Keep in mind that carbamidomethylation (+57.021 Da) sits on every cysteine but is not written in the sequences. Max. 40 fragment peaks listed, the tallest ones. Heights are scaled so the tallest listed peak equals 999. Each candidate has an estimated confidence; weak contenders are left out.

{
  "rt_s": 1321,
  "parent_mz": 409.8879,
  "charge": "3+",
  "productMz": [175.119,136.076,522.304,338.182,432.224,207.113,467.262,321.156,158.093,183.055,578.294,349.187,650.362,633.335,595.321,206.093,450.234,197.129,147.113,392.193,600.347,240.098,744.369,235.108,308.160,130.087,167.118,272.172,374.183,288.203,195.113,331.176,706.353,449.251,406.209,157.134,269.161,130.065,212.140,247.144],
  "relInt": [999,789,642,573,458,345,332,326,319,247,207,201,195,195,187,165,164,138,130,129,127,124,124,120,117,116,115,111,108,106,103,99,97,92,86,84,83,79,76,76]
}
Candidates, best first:
1. KGYTQQLAYR (prob. 99%)
Modified residues: none
Formula: C55H86N16O16
Precursor error: +0.9 ppm
Cleavages seen: 6 of 9
Protein: Complement C3 (C3, A0A9L0RG95)
Organism: Equus caballus
Identified fragments:
m/z 136.08: imm Y
m/z 158.09: y1-NH3
m/z 175.12: y1
m/z 207.11: internal-AY-CO
m/z 235.11: internal-AY
m/z 321.16: y2-NH3
m/z 331.18: b3-H2O
m/z 338.18: y2
m/z 349.19: b3
m/z 392.19: y3-NH3
m/z 432.22: b4-H2O
m/z 450.23: b4
m/z 522.30: y4
m/z 578.29: b5
m/z 633.34: y5-NH3
m/z 650.36: y5
m/z 706.35: b6

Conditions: Sample source (organism): Equus caballus. The study profiles the equine synovial fluid proteome to find protein markers that separate septic from non-septic joint disease, and osteoarthritis from osteochondrosis. Synovial fluid from clinically diagnosed horses and from healthy abattoir joints was compared by label-free quantitative proteomics. The runs here cover the healthy, osteoarthritis and osteochondrosis groups. The sample was digested using trypsin. What were the spectra measured on? Q Exactive.